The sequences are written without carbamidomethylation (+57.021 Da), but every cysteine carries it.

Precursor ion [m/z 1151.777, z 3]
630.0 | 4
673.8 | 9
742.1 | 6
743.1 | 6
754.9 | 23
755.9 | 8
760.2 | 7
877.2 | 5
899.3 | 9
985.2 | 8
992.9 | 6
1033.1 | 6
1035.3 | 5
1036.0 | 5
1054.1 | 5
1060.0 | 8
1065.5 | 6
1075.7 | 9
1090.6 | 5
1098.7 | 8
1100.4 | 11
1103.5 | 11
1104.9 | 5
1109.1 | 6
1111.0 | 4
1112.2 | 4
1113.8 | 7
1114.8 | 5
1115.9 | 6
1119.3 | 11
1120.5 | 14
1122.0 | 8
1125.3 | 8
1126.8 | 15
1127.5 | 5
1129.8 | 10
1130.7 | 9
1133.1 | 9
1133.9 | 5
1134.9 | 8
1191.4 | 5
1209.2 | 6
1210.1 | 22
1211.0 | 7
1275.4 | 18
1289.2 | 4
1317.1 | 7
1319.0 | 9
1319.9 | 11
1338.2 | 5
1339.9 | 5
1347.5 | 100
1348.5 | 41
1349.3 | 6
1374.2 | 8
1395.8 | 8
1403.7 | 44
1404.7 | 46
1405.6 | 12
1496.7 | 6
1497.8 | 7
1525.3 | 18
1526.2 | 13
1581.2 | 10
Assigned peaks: 673.8 y11^2, 1065.5 y17^2, 1129.8 y18^2 +E, 1210.1 y19^2 +C, 1275.4 y20^2 +M, 1319.0 y21^2 +S, 1347.5 y22^2 +G, 1403.7 y23^2 +L, 760.2 b6, 1035.3 b9 +GSM, 1289.2 b21^2
Interpretation: CDQGWLGSMCECSEEDYRPSQ[+0.9840]QEECSPK 0.55; alternatively CDQGWLGSMCECSEEDYRPSQQ[+0.9840]EECSPK 0.30
Measured neutral mass: 3452.309 Da

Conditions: Proteins were digested with trypsin. The peptide ions were fragmented by CID. Low-resolution MS/MS; allow 0.5 m/z on fragment masses.